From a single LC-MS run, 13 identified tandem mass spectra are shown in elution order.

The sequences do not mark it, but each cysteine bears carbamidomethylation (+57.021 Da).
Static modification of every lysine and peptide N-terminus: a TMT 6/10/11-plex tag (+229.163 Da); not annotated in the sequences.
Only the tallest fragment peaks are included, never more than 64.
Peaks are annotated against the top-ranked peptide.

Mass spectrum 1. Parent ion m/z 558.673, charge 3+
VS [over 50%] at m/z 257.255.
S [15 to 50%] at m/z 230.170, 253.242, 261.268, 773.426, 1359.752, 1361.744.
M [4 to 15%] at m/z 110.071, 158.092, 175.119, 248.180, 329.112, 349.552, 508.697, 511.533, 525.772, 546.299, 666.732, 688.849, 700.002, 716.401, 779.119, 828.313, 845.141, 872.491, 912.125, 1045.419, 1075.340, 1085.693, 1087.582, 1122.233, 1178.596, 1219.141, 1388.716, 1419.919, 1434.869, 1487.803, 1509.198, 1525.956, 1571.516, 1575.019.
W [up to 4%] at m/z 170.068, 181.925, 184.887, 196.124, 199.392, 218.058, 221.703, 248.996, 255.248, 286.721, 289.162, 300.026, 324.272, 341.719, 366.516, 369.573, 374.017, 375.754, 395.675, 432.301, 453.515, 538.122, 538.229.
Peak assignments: y1-NH3 at 158.092, y1 at 175.119, tag ion at 230.170, y3 at 289.162, y6 at 546.299, y8 at 716.401, y9 at 773.426, y10 at 872.491, y12 at 1087.582
Top candidate: KTNVGGIGSIGGR
Probability: 99%
Calculated monoisotopic mass: 1672.9990 Da; Backbone bonds with an ion: 7 of 12

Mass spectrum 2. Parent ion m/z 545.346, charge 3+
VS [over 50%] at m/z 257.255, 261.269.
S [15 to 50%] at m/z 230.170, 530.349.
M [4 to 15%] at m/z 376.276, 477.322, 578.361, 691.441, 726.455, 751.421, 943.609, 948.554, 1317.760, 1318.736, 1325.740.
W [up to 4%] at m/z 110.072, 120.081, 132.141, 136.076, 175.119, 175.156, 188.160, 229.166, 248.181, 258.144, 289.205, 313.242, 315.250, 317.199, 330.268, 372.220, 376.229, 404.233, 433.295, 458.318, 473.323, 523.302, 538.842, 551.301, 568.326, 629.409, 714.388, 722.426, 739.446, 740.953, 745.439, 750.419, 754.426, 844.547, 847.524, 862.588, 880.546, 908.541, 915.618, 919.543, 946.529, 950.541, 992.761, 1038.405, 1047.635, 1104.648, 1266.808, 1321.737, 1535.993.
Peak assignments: imm. F at 120.081, tag ion at 230.170, a1 at 289.205, b1 at 317.199, y1 at 376.276, b2 at 404.233, y2 at 433.295, a3 at 523.302, y3 at 530.349, b3 at 551.301, y4 at 629.409
Top candidate: SSFKPVPGK
Probability: 90%
Calculated monoisotopic mass: 1633.0172 Da; Backbone bonds with an ion: 7 of 8

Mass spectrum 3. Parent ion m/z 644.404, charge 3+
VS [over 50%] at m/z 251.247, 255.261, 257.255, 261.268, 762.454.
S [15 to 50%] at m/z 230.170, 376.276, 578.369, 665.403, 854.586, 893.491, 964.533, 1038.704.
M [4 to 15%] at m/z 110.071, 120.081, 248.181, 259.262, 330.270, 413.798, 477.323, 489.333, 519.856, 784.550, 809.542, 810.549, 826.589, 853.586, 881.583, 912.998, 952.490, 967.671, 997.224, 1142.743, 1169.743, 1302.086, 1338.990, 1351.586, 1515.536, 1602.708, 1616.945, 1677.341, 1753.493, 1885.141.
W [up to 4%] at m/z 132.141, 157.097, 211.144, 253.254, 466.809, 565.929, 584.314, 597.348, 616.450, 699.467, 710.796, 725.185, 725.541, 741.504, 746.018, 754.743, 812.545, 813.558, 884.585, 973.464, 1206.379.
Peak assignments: tag ion at 230.170, y1 at 376.276, y2 at 477.323, b6²⁺ at 519.856, y3 at 578.369, a2 at 616.450, y4 at 665.403, b3 at 741.504, y5 at 762.454, a4 at 826.589, b4 at 854.586, y6 at 893.491, y7 at 964.533, b5 at 967.671, b6 at 1038.704, b7 at 1169.743
Top candidate: GKPIIAMPSTTK
Probability: 99%
Calculated monoisotopic mass: 1930.1894 Da; Backbone bonds with an ion: 9 of 11

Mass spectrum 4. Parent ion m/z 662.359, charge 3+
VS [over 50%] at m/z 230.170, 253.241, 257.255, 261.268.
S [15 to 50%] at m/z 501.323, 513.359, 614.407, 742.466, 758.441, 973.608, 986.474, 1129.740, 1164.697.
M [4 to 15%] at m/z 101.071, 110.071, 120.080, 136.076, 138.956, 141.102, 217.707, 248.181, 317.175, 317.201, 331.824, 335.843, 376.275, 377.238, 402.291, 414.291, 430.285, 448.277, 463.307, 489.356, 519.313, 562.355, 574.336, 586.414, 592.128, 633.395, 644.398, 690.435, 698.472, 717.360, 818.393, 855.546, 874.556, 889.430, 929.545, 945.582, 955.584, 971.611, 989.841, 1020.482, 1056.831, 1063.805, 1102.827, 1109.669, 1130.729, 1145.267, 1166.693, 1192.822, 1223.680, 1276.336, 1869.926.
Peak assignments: tag ion at 230.170, b2 at 414.291, b3 at 513.359, b4 at 644.398, b5 at 758.441, y8 at 818.393, y9 at 889.430, y10 at 986.474
Top candidate: LAVMNIGAPACGANAAVR
Probability: 90%
Calculated monoisotopic mass: 1984.0549 Da; Backbone bonds with an ion: 7 of 17

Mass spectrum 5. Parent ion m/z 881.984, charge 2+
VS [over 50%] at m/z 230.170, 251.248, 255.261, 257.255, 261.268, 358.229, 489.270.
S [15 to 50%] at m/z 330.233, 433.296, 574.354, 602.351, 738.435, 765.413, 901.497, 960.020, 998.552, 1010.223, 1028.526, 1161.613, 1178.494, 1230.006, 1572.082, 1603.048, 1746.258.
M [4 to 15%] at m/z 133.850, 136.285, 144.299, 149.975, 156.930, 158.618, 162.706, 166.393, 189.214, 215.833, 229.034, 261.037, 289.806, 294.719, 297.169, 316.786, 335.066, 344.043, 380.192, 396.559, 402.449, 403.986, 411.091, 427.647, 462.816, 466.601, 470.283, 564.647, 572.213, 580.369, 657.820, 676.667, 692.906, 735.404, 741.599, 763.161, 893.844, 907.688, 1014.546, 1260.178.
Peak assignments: tag ion at 230.170, a1 at 330.233, b1 at 358.229, y2 at 433.296, b2 at 489.270, a3 at 574.354, y3 at 580.369, b3 at 602.351, y5 at 738.435, b4 at 765.413, y6 at 901.497, y7 at 998.552, y8 at 1161.613
Top candidate: QMIYPYTGFGK
Probability: 99%
Calculated monoisotopic mass: 1761.9530 Da; Backbone bonds with an ion: 8 of 10

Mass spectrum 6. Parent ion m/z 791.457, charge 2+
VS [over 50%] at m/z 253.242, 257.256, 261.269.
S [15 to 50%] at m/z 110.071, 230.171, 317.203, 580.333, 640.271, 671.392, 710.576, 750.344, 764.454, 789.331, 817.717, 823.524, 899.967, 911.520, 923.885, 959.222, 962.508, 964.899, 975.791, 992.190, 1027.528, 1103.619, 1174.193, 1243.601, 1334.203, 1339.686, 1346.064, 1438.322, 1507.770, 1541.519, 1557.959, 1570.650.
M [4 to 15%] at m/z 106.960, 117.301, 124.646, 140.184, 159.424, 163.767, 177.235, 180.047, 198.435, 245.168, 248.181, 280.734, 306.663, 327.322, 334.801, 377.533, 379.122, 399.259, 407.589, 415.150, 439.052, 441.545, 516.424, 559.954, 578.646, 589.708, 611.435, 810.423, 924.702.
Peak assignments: tag ion at 230.171, b1 at 317.203, b5 at 671.392, y5 at 764.454, y6 at 911.520, b8 at 962.508
Top candidate: SSPGLFGSIMK
Probability: 90%
Calculated monoisotopic mass: 1580.9002 Da; Backbone bonds with an ion: 4 of 10

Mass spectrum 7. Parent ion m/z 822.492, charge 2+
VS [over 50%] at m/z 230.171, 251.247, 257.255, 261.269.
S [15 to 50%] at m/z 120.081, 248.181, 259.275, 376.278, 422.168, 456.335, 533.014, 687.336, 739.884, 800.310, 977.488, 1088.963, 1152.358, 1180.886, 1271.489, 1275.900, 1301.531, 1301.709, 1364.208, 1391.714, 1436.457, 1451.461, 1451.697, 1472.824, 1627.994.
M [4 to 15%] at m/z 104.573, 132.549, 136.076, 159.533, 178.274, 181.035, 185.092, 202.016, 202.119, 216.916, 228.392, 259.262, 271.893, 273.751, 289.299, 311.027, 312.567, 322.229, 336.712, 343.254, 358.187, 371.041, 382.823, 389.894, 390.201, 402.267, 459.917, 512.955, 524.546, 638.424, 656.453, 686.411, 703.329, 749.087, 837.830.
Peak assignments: imm. F at 120.081, imm. Y at 136.076, tag ion at 230.171, b1 at 343.254, y1 at 376.278, b2 at 456.335, b4 at 656.453, y3 at 686.411, y9 at 1301.709
Top candidate: ILLSSSQFYK
Probability: 90%
Calculated monoisotopic mass: 1642.9700 Da; Backbone bonds with an ion: 5 of 9

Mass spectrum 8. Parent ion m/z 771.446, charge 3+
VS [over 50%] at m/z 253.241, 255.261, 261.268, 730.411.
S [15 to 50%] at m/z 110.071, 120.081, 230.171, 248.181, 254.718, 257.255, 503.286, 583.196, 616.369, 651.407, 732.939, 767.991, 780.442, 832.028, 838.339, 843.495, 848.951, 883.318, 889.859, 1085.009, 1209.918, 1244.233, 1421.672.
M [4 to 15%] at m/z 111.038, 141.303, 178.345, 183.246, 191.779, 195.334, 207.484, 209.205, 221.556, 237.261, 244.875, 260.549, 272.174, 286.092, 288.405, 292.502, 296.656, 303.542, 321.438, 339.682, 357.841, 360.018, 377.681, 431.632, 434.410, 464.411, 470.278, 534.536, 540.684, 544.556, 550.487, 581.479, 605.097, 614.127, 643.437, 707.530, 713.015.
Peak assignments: imm. H at 110.071, imm. F at 120.081, tag ion at 230.171, b3 at 503.286, b4 at 616.369, y3 at 651.407, b5 at 730.411, y4 at 780.442, b6 at 843.495
Top candidate: AAMLNLPHTAGLIEFQK
Probability: 90%
Calculated monoisotopic mass: 2311.3128 Da; Backbone bonds with an ion: 6 of 16

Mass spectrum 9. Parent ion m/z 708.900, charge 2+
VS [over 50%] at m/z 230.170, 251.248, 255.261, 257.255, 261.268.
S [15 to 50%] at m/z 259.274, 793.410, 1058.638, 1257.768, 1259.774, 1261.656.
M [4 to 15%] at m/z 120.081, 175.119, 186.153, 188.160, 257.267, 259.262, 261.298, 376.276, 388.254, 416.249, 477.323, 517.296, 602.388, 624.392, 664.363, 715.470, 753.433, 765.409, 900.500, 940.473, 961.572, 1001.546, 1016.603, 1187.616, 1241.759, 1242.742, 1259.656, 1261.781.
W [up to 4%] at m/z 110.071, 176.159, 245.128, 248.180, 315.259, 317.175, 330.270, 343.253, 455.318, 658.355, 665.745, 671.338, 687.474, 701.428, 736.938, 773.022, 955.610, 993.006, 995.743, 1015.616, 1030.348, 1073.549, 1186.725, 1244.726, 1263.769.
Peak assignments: imm. F at 120.081, tag ion at 230.170, y1 at 376.276, a1 at 388.254, b1 at 416.249, y2 at 477.323, b2 at 517.296, y3 at 624.392, b3 at 664.363, y4 at 753.433, a4 at 765.409, b4 at 793.410, y5 at 900.500, b5 at 940.473, y6 at 1001.546
Top candidate: WTFEFTK
Probability: 90%
Calculated monoisotopic mass: 1415.7855 Da; Backbone bonds with an ion: 6 of 6

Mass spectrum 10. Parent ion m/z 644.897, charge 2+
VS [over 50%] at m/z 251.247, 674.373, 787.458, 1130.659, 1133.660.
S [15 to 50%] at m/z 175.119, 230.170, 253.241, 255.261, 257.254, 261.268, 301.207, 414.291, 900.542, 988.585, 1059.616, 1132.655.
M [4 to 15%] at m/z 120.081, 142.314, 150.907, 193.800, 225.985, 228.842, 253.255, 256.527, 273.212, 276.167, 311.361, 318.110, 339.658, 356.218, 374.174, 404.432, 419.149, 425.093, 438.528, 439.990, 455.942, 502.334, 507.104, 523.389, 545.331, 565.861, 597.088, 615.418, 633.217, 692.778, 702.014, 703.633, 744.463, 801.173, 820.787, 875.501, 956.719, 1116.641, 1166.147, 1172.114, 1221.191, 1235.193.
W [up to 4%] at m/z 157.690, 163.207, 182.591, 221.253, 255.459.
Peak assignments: y1 at 175.119, tag ion at 230.170, a1 at 273.212, y2 at 276.167, b1 at 301.207, internal EIL at 356.218, internal LME at 374.174, b2 at 414.291, y4 at 502.334, b3 at 545.331, y5 at 615.418, b4 at 674.373, y6 at 744.463, b5 at 787.458, y7 at 875.501, b6 at 900.542, y8 at 988.585
Top candidate: ALMEILLTR
Probability: 99%
Calculated monoisotopic mass: 1287.7787 Da; Backbone bonds with an ion: 8 of 8

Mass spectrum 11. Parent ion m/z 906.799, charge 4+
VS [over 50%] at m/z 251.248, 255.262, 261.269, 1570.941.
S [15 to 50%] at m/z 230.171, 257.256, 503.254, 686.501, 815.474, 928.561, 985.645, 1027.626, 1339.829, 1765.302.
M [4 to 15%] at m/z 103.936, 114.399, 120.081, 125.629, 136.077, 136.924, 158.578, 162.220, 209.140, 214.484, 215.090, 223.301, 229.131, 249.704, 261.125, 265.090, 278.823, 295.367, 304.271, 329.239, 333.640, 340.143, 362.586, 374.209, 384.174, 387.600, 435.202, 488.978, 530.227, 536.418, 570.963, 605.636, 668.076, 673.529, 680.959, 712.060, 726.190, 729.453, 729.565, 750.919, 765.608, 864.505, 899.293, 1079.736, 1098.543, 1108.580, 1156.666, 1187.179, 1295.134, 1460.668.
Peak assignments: imm. Y at 136.077, y2-NH3 at 229.131, tag ion at 230.171, b1 at 329.239, internal LPY at 374.209, internal PYLE at 503.254, b2 at 686.501, y8 at 815.474, y9 at 928.561, b5 at 985.645, y10 at 1027.626, y11 at 1156.666, b9 at 1339.829, y13 at 1570.941
Top candidate: VKPTTPLGSLPYLEVGKEVLGQSLAIAR
Probability: 90%
Calculated monoisotopic mass: 3623.1634 Da; Backbone bonds with an ion: 9 of 27

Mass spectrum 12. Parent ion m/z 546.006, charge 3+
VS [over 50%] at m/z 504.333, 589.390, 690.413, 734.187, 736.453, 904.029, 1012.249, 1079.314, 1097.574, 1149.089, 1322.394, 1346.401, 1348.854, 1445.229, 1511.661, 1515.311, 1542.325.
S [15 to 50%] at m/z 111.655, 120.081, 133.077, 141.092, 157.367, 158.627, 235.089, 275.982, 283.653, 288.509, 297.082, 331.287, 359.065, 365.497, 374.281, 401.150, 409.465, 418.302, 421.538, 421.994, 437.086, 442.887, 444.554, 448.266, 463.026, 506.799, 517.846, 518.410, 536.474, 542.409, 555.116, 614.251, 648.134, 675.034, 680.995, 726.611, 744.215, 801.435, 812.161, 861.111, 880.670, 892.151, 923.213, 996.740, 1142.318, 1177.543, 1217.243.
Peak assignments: imm. F at 120.081, y2 at 504.333, b3 at 589.390, y3 at 690.413, b4 at 736.453
Top candidate: VIFFLPWQK
Probability: 90%
Calculated monoisotopic mass: 1634.9954 Da; Backbone bonds with an ion: 4 of 8

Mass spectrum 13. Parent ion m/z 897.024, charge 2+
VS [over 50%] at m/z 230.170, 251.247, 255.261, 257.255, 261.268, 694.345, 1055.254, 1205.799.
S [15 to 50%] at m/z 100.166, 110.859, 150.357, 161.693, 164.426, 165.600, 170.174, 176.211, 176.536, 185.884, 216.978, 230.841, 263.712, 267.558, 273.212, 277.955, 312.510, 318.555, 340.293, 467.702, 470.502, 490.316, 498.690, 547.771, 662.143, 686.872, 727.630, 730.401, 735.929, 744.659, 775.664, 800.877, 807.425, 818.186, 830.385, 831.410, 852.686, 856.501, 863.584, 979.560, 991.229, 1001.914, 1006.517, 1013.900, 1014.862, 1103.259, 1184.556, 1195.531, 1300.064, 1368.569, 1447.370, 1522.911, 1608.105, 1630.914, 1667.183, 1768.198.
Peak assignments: tag ion at 230.170, a1 at 273.212, y2 at 490.316, b4 at 694.345, b5 at 807.425, b7 at 1006.517
Top candidate: AFMDLAQAILNK
Probability: 90%
Calculated monoisotopic mass: 1792.0323 Da; Backbone bonds with an ion: 4 of 11

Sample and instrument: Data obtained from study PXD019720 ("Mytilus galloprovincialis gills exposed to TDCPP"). The sample derives from Mytilus galloprovincialis. Gill proteins extracted in urea/thiourea/CHAPS, pooled (4 gills), acetone-precipitated, reduced, alkylated, trypsin-digested, TMT6plex-labelled, high-pH reversed-phase fractionated (8 fractions); nanoLC-MS/MS on an LTQ Orbitrap Elite. Experimental condition: run type: fraction series; material: gills; mixed conditions: control, solvent control (acetone) and TDCPP 10 µg/L at 7 and 28 days; extract: high pH reversed-phase peptide fraction; fraction: fraction 8. Proteolysis was carried out with trypsin. The experiment used LTQ Orbitrap Elite as its mass spectrometer.